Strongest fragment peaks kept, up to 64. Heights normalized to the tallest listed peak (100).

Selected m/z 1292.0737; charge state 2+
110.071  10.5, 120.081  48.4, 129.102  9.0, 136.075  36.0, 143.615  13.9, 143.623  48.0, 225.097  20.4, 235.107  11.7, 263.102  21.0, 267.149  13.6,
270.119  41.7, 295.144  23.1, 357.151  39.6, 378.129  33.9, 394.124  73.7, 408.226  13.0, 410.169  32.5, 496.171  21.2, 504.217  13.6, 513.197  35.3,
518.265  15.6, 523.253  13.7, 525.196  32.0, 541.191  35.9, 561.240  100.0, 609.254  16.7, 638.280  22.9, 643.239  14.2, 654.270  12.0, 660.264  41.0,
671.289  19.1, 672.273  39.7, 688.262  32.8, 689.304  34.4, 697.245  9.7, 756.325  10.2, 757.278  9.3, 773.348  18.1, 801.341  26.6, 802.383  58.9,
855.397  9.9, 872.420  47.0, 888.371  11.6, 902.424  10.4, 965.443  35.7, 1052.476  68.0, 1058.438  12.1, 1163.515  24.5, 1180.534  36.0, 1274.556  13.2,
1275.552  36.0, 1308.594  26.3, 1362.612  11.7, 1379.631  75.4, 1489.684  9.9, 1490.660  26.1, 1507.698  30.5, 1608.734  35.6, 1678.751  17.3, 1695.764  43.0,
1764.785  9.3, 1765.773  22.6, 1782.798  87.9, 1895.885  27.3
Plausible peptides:
1. YDDFFLSSTQAQQSYLQGFSHN (confidence 0.99)
Modifications: none
Formula: C116H159N29O39
Calculated mass: 2582.1350 Da
Backbone bonds with an ion: 18 of 21
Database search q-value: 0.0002
Termini: one end was not made by the enzyme
Matched peaks:
* 270.119 = y2
* 357.151 = y3
* 504.217 = y4
* 561.240 = y5
* 689.304 = y6
* 802.383 = y7
* 965.443 = y8
* 1052.476 = y9
* 1180.534 = y10
* 1308.594 = y11
* 1379.631 = y12
* 1507.698 = y13
* 1608.734 = y14
* 1695.764 = y15
* 1782.798 = y16
* 1895.885 = y17
* 394.124 = b3
* 541.191 = b4
* 688.262 = b5
* 801.341 = b6
* 888.371 = b7
* 1275.552 = b11
* 671.289 = y6-H2O
* 672.273 = y6-NH3
* 1163.515 = y10-NH3
* 1362.612 = y12-NH3
* 1489.684 = y13-H2O
* 1490.660 = y13-NH3
* 1678.751 = y15-NH3
* 1764.785 = y16-H2O
* 1765.773 = y16-NH3
* 1058.438 = b9-H2O
* 513.197 = a4
* 660.264 = a5
* 773.348 = a6
* 225.097 = internal-SH
* 235.107 = internal-FS
* 263.102 = internal-DF
* 267.149 = internal-FF-CO
* 295.144 = internal-FF
* 378.129 = internal-DDF
* 408.226 = internal-FFL
* 410.169 = internal-DFF
* 523.253 = internal-DFFL
* 525.196 = internal-DDFF
* 110.071 = imm(H)
* 120.081 = imm(F)
* 136.075 = imm(Y)

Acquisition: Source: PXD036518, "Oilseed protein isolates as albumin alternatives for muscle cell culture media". Conditions of this sample: organism: Glycine max; material: soybean protein isolate; extract: alkaline extraction, acid precipitation, soluble at pH 7.2, ultrafiltration 3 kDa. The digesting enzyme was trypsin. Note that the data were acquired on Orbitrap Exploris 480 with HCD fragmentation.